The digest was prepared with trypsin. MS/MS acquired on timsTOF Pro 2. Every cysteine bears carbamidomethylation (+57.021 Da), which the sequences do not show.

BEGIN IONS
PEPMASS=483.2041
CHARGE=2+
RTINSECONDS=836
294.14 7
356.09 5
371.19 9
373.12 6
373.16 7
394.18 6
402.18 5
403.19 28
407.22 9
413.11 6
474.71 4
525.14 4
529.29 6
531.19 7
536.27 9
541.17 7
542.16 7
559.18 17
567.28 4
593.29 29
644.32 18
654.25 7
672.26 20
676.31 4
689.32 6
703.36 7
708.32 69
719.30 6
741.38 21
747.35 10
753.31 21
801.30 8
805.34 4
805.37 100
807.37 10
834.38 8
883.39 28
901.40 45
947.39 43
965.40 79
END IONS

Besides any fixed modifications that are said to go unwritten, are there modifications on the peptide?
Yes, the peptide has oxidation on M7.

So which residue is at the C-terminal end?
Lysine, symbol K.

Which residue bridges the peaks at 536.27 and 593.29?
A gap of 57.02 fits glycine (G), residue mass 57.02.

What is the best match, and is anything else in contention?
CPDGEIM(+15.99)K (confidence 0.99)

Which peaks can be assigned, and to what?
294.14 (y2) | 407.22 (y3) | 536.27 (y4) | 593.29 (y5) | 708.32 (y6) | 805.37 (y7) | 403.19 (y7^2+) | 373.12 (b3) | 559.18 (b5) | 672.26 (b6) | 529.29 (y5-CH4SO) | 644.32 (y6-CH4SO) | 741.38 (y7-CH4SO) | 371.19 (y7-CH4SO^2+) | 394.18 (y7-H2O^2+) | 541.17 (b5-H2O) | 654.25 (b6-H2O) | 801.30 (b7-H2O) | 531.19 (a5) | 965.40 (prec)

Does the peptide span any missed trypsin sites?
There are none.

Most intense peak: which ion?
m/z 805.37 is labelled y7, which refers to the last 7 residues (PDGEIMK), charge 1+.

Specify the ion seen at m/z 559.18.
For m/z 559.18, the assignment is b5: the first 5 residues (CPDGE), charge 1+.